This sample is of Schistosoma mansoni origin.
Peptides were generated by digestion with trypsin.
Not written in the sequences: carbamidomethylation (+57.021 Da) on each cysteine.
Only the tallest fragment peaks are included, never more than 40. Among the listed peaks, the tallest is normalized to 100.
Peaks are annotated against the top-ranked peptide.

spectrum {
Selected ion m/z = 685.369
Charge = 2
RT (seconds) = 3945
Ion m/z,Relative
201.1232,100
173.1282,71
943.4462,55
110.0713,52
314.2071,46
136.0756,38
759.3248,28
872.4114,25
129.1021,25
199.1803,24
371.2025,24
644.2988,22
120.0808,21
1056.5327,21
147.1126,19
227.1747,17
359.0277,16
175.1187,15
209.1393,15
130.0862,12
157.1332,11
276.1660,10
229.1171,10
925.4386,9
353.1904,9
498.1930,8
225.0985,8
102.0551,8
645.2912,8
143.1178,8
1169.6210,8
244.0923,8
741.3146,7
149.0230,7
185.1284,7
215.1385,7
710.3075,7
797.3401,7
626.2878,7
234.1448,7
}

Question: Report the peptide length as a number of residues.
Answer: It contains 13 residues.

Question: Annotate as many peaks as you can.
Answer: 147.1126 -> y1 +K, 234.1448 -> y2 +S, 371.2025 -> y3 +H, 644.2988 -> y6 +GSE, 759.3248 -> y7 +D, 872.4114 -> y8 +I, 943.4462 -> y9 +A, 1056.5327 -> y10 +I, 1169.6210 -> y11 +L, 201.1232 -> b2 +SI, 314.2071 -> b3 +L, 129.1021 -> y1-H2O, 130.0862 -> y1-NH3, 353.1904 -> y3-H2O, 626.2878 -> y6-H2O, 741.3146 -> y7-H2O, 925.4386 -> y9-H2O, 173.1282 -> a2, 157.1332 -> int. IA-CO, 185.1284 -> int. IA, 199.1803 -> int. IL-CO, 225.0985 -> int. HS, 227.1747 -> int. IL, 229.1171 -> int. ID, 102.0551 -> imm(E), 110.0713 -> imm(H)

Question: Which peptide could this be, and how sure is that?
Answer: SILIAIDGSEHSK [firm, 99%]

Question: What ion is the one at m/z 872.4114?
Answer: m/z 872.4114 represents y8, namely the last 8 residues (IDGSEHSK), charge 1+.

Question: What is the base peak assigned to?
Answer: The ion at m/z 201.1232 is b2, corresponding to the first 2 residues (SI), charge 1+.